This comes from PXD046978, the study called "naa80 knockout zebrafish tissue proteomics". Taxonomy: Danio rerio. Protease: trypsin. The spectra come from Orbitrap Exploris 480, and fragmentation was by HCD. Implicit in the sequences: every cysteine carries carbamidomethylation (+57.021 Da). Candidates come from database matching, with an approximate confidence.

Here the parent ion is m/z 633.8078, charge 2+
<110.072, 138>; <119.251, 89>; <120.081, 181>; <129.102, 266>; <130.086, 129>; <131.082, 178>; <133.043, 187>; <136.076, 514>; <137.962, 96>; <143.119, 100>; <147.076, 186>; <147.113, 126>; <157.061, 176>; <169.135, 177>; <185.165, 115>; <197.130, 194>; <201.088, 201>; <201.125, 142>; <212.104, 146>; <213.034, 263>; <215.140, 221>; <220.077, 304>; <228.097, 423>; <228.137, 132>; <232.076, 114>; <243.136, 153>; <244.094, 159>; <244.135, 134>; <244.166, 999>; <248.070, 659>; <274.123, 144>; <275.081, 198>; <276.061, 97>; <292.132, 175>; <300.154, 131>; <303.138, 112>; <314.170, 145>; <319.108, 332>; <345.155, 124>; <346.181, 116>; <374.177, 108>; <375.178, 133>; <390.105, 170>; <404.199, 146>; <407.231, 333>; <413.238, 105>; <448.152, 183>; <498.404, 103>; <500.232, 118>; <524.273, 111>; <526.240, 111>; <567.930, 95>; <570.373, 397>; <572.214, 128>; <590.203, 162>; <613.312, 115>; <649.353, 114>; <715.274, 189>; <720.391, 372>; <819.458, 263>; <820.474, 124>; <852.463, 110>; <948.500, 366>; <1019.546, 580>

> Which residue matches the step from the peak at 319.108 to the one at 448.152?
A gap of 129.044 fits glutamate (E), residue mass 129.043.

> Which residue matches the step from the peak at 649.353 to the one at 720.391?
The spacing of 71.038 matches alanine (A), whose residue mass is 71.037.

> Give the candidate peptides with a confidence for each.
- SCAEVAELYPK - high, 99%

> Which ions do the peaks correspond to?
m/z 129.102: y1-H2O
m/z 130.086: y1-NH3
m/z 133.043: C(cam) immonium
m/z 136.076: Y immonium
m/z 147.113: y1
m/z 201.088: internal AE
m/z 215.140: internal EL-CO
m/z 220.077: a2
m/z 232.076: internal CA
m/z 243.136: internal EL
m/z 244.166: y2
m/z 248.070: b2
m/z 300.154: internal AEV
m/z 314.170: internal AEL
m/z 319.108: b3
m/z 407.231: y3
m/z 413.238: internal VAEL
m/z 448.152: b4
m/z 649.353: y5
m/z 720.391: y6
m/z 819.458: y7
m/z 948.500: y8
m/z 1019.546: y9

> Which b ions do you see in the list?
b2, b3 and b4.

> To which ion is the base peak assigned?
That's y2 at m/z 244.166, in other words the last 2 residues (PK), charge 1+.